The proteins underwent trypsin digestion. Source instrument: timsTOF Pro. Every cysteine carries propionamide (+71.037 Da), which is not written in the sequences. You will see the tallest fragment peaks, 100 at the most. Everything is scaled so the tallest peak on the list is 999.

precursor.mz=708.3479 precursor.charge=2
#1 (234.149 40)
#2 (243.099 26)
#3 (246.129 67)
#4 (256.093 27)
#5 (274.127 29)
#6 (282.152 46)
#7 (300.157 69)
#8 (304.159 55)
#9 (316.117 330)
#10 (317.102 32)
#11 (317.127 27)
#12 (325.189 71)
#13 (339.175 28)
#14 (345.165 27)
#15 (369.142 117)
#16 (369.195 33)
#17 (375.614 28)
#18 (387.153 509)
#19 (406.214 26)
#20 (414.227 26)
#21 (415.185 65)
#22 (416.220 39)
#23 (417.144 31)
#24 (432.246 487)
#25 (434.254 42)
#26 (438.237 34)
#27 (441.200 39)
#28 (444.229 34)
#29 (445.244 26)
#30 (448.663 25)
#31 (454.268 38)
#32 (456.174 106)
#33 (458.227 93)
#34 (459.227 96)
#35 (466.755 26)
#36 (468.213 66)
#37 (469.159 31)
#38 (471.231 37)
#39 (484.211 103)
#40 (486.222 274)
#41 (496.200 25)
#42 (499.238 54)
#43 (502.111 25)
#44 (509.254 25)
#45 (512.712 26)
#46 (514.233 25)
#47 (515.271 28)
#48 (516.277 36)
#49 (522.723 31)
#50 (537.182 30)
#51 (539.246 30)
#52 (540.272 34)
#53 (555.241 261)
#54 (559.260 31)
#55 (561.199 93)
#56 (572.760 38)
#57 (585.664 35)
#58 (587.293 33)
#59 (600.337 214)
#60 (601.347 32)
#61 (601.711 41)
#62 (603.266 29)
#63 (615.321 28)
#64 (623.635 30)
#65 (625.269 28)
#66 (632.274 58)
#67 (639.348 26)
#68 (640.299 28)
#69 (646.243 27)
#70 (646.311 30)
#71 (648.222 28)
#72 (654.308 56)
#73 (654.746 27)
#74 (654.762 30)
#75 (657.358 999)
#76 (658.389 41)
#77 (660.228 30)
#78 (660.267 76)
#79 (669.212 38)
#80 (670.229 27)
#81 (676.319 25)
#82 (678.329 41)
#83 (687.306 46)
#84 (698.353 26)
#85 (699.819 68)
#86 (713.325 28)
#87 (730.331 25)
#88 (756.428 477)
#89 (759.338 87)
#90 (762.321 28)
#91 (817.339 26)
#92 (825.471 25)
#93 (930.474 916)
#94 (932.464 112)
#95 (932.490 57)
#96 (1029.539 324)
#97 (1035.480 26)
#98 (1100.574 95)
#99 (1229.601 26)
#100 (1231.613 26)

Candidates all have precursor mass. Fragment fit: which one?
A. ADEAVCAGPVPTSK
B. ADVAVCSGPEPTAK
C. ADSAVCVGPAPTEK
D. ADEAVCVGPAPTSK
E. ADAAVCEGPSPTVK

It's D: ADEAVCVGPAPTSK.

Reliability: firm, 99%
Interpreted peaks:
234.149: y_2
300.157: internal EAV
316.117: b_3
325.189: internal VGPA
369.142: b_4-H2O
387.153: b_4
414.227: y_4-H2O
415.185: internal DEAV
432.246: y_4
444.229: internal AVCV
458.227: a_5
468.213: b_5-H2O
486.222: b_5
515.271: y_10(2+)
600.337: y_6
615.321: y_12(2+)
632.274: a_6
639.348: y_7-H2O
657.358: y_7
660.267: b_6
756.428: y_8
759.338: b_7
930.474: y_9
1029.539: y_10
1100.574: y_11
1229.601: y_12